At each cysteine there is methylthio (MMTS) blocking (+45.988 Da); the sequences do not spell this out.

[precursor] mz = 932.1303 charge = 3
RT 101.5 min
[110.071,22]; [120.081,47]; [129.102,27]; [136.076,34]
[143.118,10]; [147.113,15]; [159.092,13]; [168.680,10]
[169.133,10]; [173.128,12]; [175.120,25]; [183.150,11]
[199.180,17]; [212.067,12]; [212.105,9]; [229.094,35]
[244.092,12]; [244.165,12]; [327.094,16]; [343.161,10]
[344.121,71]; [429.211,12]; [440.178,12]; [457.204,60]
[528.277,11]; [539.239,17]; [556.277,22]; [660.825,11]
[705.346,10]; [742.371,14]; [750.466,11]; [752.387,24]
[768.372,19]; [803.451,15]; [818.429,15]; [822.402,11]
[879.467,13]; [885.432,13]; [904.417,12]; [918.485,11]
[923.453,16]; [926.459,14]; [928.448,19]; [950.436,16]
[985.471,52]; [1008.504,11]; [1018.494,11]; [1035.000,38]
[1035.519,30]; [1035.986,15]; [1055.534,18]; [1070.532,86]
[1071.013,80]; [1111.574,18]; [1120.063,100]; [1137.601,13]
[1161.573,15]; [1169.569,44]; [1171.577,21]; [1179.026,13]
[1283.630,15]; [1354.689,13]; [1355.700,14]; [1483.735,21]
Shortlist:
1. NNDLVVAVNGESVEALDHDGVVEMIR (99%)
Precursor error: +3.1 ppm
Backbone bonds with an ion: 15 of 25
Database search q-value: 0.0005
Observed mass: 2793.369 Da
Order taken from the database: G10-V13, L16-D17, G20-I25
Ions assigned:
  175.120 y(1)
  803.451 y(7)
  918.485 y(8)
  1055.534 y(9)
  528.277 y(9) 2+
  1283.630 y(11)
  1354.689 y(12)
  1483.735 y(13)
  742.371 y(13) 2+
  928.448 y(17) 2+
  985.471 y(18) 2+
  1035.000 y(19) 2+
  1070.532 y(20) 2+
  1120.063 y(21) 2+
  1169.569 y(22) 2+
  229.094 b(2)
  344.121 b(3)
  457.204 b(4)
  556.277 b(5)
  212.067 b(2)-NH3
  327.094 b(3)-NH3
  440.178 b(4)-NH3
  539.239 b(5)-NH3
  429.211 a(4)
  926.459 precursor-NH3 3+
  343.161 internal-NDL
  110.071 Imm-H
  1355.700 y(12) iso1

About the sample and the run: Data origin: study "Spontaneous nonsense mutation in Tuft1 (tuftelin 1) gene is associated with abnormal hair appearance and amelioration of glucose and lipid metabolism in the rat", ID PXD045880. The material is from Rattus norvegicus. The sample: strain: BXH6 recombinant inbred; material: liver; genotype: Tuft1 nonsense mutant. Digested with trypsin. Data were collected with HCD fragmentation on Orbitrap Exploris 480.